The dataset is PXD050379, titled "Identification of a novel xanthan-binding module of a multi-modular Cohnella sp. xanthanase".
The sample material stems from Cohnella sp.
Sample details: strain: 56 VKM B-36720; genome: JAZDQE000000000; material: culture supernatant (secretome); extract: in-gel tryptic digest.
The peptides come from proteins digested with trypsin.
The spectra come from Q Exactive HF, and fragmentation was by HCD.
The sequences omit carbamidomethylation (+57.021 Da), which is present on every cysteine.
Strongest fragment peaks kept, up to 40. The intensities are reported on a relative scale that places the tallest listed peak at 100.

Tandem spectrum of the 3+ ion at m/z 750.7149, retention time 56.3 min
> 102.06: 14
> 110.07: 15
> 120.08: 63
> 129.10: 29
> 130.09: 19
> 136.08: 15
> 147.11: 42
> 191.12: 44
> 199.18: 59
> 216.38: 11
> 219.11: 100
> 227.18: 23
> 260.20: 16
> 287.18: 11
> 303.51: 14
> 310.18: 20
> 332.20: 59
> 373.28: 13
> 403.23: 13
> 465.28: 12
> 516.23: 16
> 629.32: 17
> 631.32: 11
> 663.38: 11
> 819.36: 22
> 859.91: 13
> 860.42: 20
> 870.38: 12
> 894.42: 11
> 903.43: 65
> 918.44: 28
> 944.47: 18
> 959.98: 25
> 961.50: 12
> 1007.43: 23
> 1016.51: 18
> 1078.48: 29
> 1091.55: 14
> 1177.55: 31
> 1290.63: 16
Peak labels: imm. E (102.06), imm. H (110.07), imm. F (120.08), y1-H2O (129.10), y1-NH3 (130.09), imm. Y (136.08), y1 (147.11), a2 (191.12), internal-LI-CO (199.18), b2 (219.11), internal-LI (227.18), y2 (310.18), b3 (332.20), y15^2 (859.91), y15^2 iso1 (860.42), y7 (870.38), y16-H2O^2 (894.42), y16^2 (903.43), y17^2 (959.98), y8 (1007.43), y18^2 (1016.51), y9 (1078.48), y10 (1177.55), y11 (1290.63)
Hits:
1. FALISADELIVAHTNESEYK	99%
Theoretical neutral mass: 2249.1216 Da
Intensity explained: 76%
Bond coverage: 11 of 19
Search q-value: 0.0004
Residues whose order the peaks leave open: F1-A2, A6-L9, T14-E18